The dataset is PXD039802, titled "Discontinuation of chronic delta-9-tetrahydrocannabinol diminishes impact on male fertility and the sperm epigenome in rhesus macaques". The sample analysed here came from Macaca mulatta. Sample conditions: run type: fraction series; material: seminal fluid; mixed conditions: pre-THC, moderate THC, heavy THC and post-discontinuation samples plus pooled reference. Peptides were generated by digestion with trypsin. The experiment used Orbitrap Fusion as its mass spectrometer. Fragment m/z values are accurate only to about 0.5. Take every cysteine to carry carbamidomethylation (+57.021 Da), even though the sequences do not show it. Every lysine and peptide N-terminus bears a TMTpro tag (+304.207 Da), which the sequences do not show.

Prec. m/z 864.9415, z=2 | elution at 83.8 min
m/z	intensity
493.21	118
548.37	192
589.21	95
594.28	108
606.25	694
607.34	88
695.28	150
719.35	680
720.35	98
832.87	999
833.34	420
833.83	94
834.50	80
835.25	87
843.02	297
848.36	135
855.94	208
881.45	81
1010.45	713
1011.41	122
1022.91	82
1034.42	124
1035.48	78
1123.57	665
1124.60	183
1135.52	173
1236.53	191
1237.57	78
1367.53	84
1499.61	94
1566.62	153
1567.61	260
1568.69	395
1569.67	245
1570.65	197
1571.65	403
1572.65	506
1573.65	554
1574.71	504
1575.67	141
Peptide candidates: {"GMTTWELPGGYGR": "99%"}
Modified residues: only the fixed ones
Precursor error: +3.4 ppm
Intensity explained: 46%
Bond coverage: 7 of 12
Source protein: Membrane-bound transcription factor site-1 protease (MBTPS1, G7NPE6)
Order taken from the database: P8-R13
Matched peaks:
| m/z | ion |
|---|---|
| 606.25 | y6 |
| 719.35 | y7 |
| 848.36 | y8 |
| 1034.42 | y9 |
| 1135.52 | y10 |
| 1236.53 | y11 |
| 1367.53 | y12 |
| 493.21 | b2 |
| 594.28 | b3 |
| 695.28 | b4 |
| 881.45 | b5 |
| 1010.45 | b6 |
| 1123.57 | b7 |
| 589.21 | y6-NH3 |
| 855.94 | precursor-H2O++ |
| 607.34 | y6 13C |
| 720.35 | y7 13C |
| 1011.41 | b6 13C |
| 1035.48 | y9 13C |
| 1124.60 | b7 13C |
| 1237.57 | y11 13C |